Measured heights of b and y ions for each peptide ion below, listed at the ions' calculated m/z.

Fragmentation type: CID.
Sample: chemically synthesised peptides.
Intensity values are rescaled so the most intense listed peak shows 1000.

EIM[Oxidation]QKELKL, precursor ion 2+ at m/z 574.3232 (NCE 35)
mz=243.1339 int=167 <b(2)>
mz=260.1969 int=500 <y(2)>
mz=373.2809 int=1000 <y(3)>
mz=388.1864 int=250 <b(6)^2>
mz=390.1693 int=83 <b(3)>
mz=444.7284 int=167 <b(7)^2>
mz=453.2599 int=750 <y(7)^2>
mz=502.3235 int=250 <y(4)>
mz=508.7759 int=1000 <b(8)^2>
mz=509.8019 int=583 <y(8)^2>
mz=518.2279 int=750 <b(4)>
mz=630.4185 int=250 <y(5)>
mz=646.3229 int=333 <b(5)>
mz=758.4771 int=417 <y(6)>
mz=775.3655 int=833 <b(6)>
mz=888.4495 int=750 <b(7)>
mz=905.5125 int=333 <y(7)>

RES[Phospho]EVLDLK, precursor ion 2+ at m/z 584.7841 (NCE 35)
mz=260.1969 int=820 <y(2)>
mz=286.1510 int=110 <b(2)>
mz=375.2238 int=120 <y(3)>
mz=453.1494 int=50 <b(3)>
mz=488.3079 int=100 <y(4)>
mz=506.7336 int=10 <y(8)^2>
mz=681.2604 int=120 <b(5)>
mz=716.4189 int=110 <y(6)>
mz=794.3444 int=130 <b(6)>
mz=883.4172 int=70 <y(7)>
mz=909.3713 int=1000 <b(7)>
mz=1022.4554 int=130 <b(8)>

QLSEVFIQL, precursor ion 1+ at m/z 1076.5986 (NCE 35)
mz=373.2445 int=20 <y(3)>
mz=458.2245 int=30 <b(4)>
mz=520.3130 int=100 <y(4)>
mz=557.2930 int=140 <b(5)>
mz=619.3813 int=60 <y(5)>
mz=704.3614 int=370 <b(6)>
mz=748.4240 int=40 <y(6)>
mz=817.4454 int=1000 <b(7)>
mz=835.4560 int=70 <y(7)>
mz=945.5040 int=790 <b(8)>

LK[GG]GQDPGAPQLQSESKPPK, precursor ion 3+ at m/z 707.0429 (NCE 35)
mz=244.1656 int=20 <y(2)>
mz=271.1583 int=60 <b(4)^2>
mz=341.2183 int=110 <y(3)>
mz=356.2292 int=70 <b(2)>
mz=413.2507 int=10 <b(3)>
mz=441.2274 int=10 <b(8)^2>
mz=469.3133 int=10 <y(4)>
mz=507.2849 int=20 <y(9)^2>
mz=541.3093 int=20 <b(4)>
mz=553.7831 int=30 <b(10)^2>
mz=556.3453 int=20 <y(5)>
mz=571.3142 int=20 <y(10)^2>
mz=610.3251 int=50 <b(11)^2>
mz=619.8406 int=360 <y(11)^2>
mz=655.3591 int=20 <y(12)^2>
mz=656.3362 int=190 <b(5)>
mz=674.3544 int=10 <b(12)^2>
mz=683.8699 int=20 <y(13)^2>
mz=685.3879 int=30 <y(6)>
mz=732.3963 int=1000 <y(14)^2>
mz=772.4199 int=80 <y(7)>
mz=782.3917 int=20 <b(14)^2>
mz=789.9097 int=80 <y(15)^2>
mz=810.4105 int=20 <b(7)>
mz=853.9390 int=20 <y(16)^2>
mz=881.4476 int=180 <b(8)>
mz=882.4498 int=570 <y(17)^2>
mz=889.9552 int=20 <b(16)^2>
mz=900.4785 int=40 <y(8)>
mz=1013.5626 int=40 <y(9)>
mz=1106.5588 int=10 <b(10)>
mz=1238.6740 int=60 <y(11)>

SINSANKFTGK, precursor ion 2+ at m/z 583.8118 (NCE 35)
mz=201.1234 int=70 <b(2)>
mz=204.1343 int=60 <y(2)>
mz=305.1819 int=100 <y(3)>
mz=315.1663 int=40 <b(3)>
mz=402.1983 int=20 <b(4)>
mz=426.7323 int=80 <y(8)^2>
mz=431.7245 int=10 <b(8)^2>
mz=452.2504 int=150 <y(4)>
mz=473.2354 int=10 <b(5)>
mz=483.7538 int=1000 <y(9)^2>
mz=540.2958 int=80 <y(10)^2>
mz=694.3882 int=220 <y(6)>
mz=715.3734 int=20 <b(7)>
mz=765.4254 int=220 <y(7)>
mz=852.4574 int=290 <y(8)>
mz=862.4418 int=110 <b(8)>
mz=963.4894 int=100 <b(9)>
mz=966.5003 int=510 <y(9)>
mz=1020.5109 int=60 <b(10)>

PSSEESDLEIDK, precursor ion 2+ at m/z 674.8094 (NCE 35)
mz=262.1397 int=290 <y(2)>
mz=272.1241 int=43 <b(3)>
mz=375.2238 int=333 <y(3)>
mz=401.1667 int=290 <b(4)>
mz=410.2083 int=11 <y(7)^2>
mz=474.7296 int=236 <y(8)^2>
mz=504.2664 int=247 <y(4)>
mz=530.2093 int=258 <b(5)>
mz=539.2510 int=204 <y(9)^2>
mz=582.7670 int=43 <y(10)^2>
mz=617.3505 int=828 <y(5)>
mz=626.2830 int=419 <y(11)^2>
mz=732.3774 int=527 <y(6)>
mz=819.4094 int=838 <y(7)>
mz=845.3523 int=97 <b(8)>
mz=948.4520 int=753 <y(8)>
mz=974.3949 int=366 <b(9)>
mz=1077.4946 int=247 <y(9)>
mz=1087.4790 int=280 <b(10)>
mz=1164.5266 int=1000 <y(10)>
mz=1202.5059 int=387 <b(11)>
mz=1251.5587 int=516 <y(11)>

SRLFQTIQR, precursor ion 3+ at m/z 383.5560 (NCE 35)
mz=175.1190 int=125 <y(1)>
mz=303.1775 int=1000 <y(2)>
mz=316.6794 int=875 <b(5)^2>
mz=367.2032 int=375 <b(6)^2>
mz=416.2616 int=875 <y(3)>
mz=423.7452 int=750 <b(7)^2>
mz=504.2929 int=250 <b(4)>
mz=517.3093 int=875 <y(4)>

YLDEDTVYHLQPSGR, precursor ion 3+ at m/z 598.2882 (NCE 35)
mz=277.1547 int=50 <b(2)>
mz=392.1816 int=20 <b(3)>
mz=416.2252 int=40 <y(4)>
mz=479.2487 int=30 <y(8)^2>
mz=528.7829 int=20 <y(9)^2>
mz=544.2838 int=20 <y(5)>
mz=579.3067 int=50 <y(10)^2>
mz=636.8202 int=60 <y(11)^2>
mz=689.3197 int=20 <b(11)^2>
mz=701.3415 int=100 <y(12)^2>
mz=758.8550 int=1000 <y(13)^2>
mz=815.3970 int=70 <y(14)^2>

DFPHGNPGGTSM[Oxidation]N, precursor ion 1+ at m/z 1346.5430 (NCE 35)
mz=497.2143 int=30 <b(4)>
mz=554.2358 int=20 <b(5)>
mz=668.2787 int=430 <b(6)>
mz=679.2715 int=870 <y(7)>
mz=765.3315 int=30 <b(7)>
mz=793.3145 int=80 <y(8)>
mz=822.3529 int=90 <b(8)>
mz=850.3359 int=190 <y(9)>
mz=879.3744 int=80 <b(9)>
mz=980.4221 int=210 <b(10)>
mz=987.3949 int=240 <y(10)>
mz=1067.4541 int=340 <b(11)>
mz=1084.4476 int=1000 <y(11)>
mz=1214.4895 int=340 <b(12)>
mz=1231.5160 int=550 <y(12)>

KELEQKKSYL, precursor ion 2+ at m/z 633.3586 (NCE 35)
mz=258.1448 int=30 <b(2)>
mz=295.1652 int=60 <y(2)>
mz=371.2289 int=60 <b(3)>
mz=382.1973 int=30 <y(3)>
mz=442.7636 int=60 <b(7)^2>
mz=448.2478 int=20 <y(7)^2>
mz=486.2797 int=70 <b(8)^2>
mz=500.2715 int=110 <b(4)>
mz=504.7899 int=80 <y(8)^2>
mz=510.2922 int=160 <y(4)>
mz=567.8113 int=1000 <b(9)^2>
mz=569.3112 int=230 <y(9)^2>
mz=638.3872 int=40 <y(5)>
mz=756.4250 int=220 <b(6)>
mz=766.4457 int=110 <y(6)>
mz=884.5200 int=200 <b(7)>
mz=895.4883 int=70 <y(7)>
mz=971.5520 int=70 <b(8)>
mz=1008.5724 int=210 <y(8)>
mz=1137.6150 int=70 <y(9)>

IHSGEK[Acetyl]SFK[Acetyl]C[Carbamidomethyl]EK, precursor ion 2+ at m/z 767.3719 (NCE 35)
mz=251.1503 int=220 <b(2)>
mz=276.1554 int=10 <y(2)>
mz=338.1823 int=60 <b(3)>
mz=436.1860 int=80 <y(3)>
mz=524.2463 int=50 <b(5)>
mz=606.2916 int=80 <y(4)>
mz=642.3005 int=30 <y(10)^2>
mz=694.3519 int=140 <b(6)>
mz=710.8299 int=450 <y(11)^2>
mz=753.3600 int=70 <y(5)>
mz=781.3839 int=20 <b(7)>
mz=840.3920 int=190 <y(6)>
mz=928.4523 int=50 <b(8)>
mz=1010.4976 int=150 <y(7)>
mz=1098.5579 int=110 <b(9)>
mz=1139.5402 int=40 <y(8)>
mz=1196.5616 int=400 <y(9)>
mz=1258.5885 int=30 <b(10)>
mz=1283.5936 int=1000 <y(10)>
mz=1387.6311 int=50 <b(11)>

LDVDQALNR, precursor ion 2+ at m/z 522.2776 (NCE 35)
mz=175.1190 int=73 <y(1)>
mz=229.1183 int=354 <b(2)>
mz=289.1619 int=406 <y(2)>
mz=301.1745 int=21 <y(5)^2>
mz=328.1867 int=188 <b(3)>
mz=402.2459 int=490 <y(3)>
mz=408.2221 int=458 <y(7)^2>
mz=443.2137 int=323 <b(4)>
mz=465.7356 int=52 <y(8)^2>
mz=473.2831 int=562 <y(4)>
mz=571.2722 int=240 <b(5)>
mz=601.3416 int=521 <y(5)>
mz=642.3093 int=271 <b(6)>
mz=716.3686 int=969 <y(6)>
mz=755.3934 int=271 <b(7)>
mz=815.4370 int=1000 <y(7)>
mz=869.4363 int=94 <b(8)>
mz=930.4639 int=146 <y(8)>

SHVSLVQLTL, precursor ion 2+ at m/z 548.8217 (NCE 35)
mz=233.1496 int=130 <y(2)>
mz=324.1666 int=10 <b(3)>
mz=346.2336 int=50 <y(3)>
mz=432.7505 int=150 <b(8)^2>
mz=474.2922 int=310 <y(4)>
mz=483.2744 int=1000 <b(9)^2>
mz=524.2827 int=30 <b(5)>
mz=573.3607 int=30 <y(5)>
mz=623.3511 int=160 <b(6)>
mz=751.4097 int=110 <b(7)>
mz=864.4938 int=250 <b(8)>
mz=965.5414 int=40 <b(9)>